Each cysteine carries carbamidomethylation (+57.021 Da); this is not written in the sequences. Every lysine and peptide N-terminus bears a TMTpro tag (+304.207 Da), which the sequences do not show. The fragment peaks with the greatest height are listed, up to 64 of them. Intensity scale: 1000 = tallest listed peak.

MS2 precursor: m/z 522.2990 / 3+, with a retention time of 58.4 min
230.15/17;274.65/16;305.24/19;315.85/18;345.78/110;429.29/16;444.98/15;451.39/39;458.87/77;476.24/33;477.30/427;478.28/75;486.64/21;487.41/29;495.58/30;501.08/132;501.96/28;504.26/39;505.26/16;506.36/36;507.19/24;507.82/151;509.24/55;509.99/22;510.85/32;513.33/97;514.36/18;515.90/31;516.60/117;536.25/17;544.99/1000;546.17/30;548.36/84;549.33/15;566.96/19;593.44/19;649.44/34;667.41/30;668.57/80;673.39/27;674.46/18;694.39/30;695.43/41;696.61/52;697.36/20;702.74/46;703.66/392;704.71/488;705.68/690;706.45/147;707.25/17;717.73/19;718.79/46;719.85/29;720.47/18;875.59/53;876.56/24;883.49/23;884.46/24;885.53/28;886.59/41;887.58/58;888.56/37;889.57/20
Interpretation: GDGRPETPK (90%)
Formula: C55[13C]14H115N15[15N]4O21
Monoisotopic mass: 1563.8866 Da
Precursor mass error: -7.3 ppm
Intensity explained: 36%
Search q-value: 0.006
Source protein: Nipped-B-like protein (NIPBL, Q6KC79)
Protein positions: 729-737
Measured neutral mass: 1563.875 Da
Order taken from the database: G1-D2, G3-R4, P5-E6
Ions assigned: 345.78: b4++, 451.39: y1+, 458.87: b6++, 477.30: b2+, 478.28: b2+ 13C, 506.36: a3+, 544.99: y7++, 548.36: y2+, 549.33: y2+ 13C, 649.44: y3+, 875.59: y5+, 876.56: y5+ 13C

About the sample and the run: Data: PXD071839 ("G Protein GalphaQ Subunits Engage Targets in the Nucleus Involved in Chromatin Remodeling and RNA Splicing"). The material is from Homo sapiens. Sample conditions: strain: HEK293A; material: cells; extract: streptavidin pulldown of biotinylated proteins; multiplexed conditions: Galphaq(Q209L)-TurboID, Galphaq(wild type)-TurboID, TurboID-CaaX control. Proteolysis was carried out with trypsin. Fragment spectra were generated by CID and measured on Orbitrap Fusion. MS2 resolution: low (0.5 m/z tolerance).